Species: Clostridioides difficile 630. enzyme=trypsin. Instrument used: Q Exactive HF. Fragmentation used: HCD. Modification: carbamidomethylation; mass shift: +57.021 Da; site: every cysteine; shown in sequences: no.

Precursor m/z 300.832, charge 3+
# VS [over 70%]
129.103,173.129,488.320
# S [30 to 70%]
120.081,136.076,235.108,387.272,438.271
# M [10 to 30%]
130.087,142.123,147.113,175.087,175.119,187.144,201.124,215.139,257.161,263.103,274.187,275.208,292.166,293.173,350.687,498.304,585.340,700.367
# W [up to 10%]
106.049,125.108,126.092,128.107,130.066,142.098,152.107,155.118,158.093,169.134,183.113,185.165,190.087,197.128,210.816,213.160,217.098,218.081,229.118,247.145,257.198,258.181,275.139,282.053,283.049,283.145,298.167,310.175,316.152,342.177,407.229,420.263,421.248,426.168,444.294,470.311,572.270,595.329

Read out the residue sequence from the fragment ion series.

Precursor neutral mass is 899.474 Da (m/z 300.832, charge state 3+).

y ladder (C-terminus first), start = water + proton (19.018):
y1 147.113: +128.095 = K
y2 275.208: +128.095 = K
y3 438.271: +163.063 = Y
y4 585.340: +147.069 = F
y5 700.367: +115.027 = D
Intact peptide (MH+) less the final y ion: 200.11 = a gap that may be L/I + S, or T + V (this step gives no order)

Here is the b series, read from the N-terminus and starting from a proton (1.007):
b2 201.124: +200.117 = a gap that may be L/I + S, or T + V (this step gives no order)
b3 316.152: +115.028 = D

From these steps alone: (200.117 Da)DFYKK.

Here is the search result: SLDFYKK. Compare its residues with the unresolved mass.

Gap 200.117 -> SL (200.116)
Its calculated mass is 899.475 Da, and the precursor gives 899.474.

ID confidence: confident
Fragment annotation:
- 120.08: imm F
- 129.10: y1-18
- 130.09: y1-17
- 136.08: imm Y
- 147.11: y1
- 173.13: a2
- 183.11: b2-18
- 201.12: b2
- 257.20: y2-18
- 258.18: y2-17
- 275.21: y2
- 293.17: y4(2+)
- 316.15: b3
- 342.18: y5-17(2+)
- 350.69: y5(2+)
- 407.23: y6(2+)
- 420.26: y3-18
- 421.25: y3-17
- 426.17: DFY internal
- 438.27: y3
- 585.34: y4
- 700.37: y5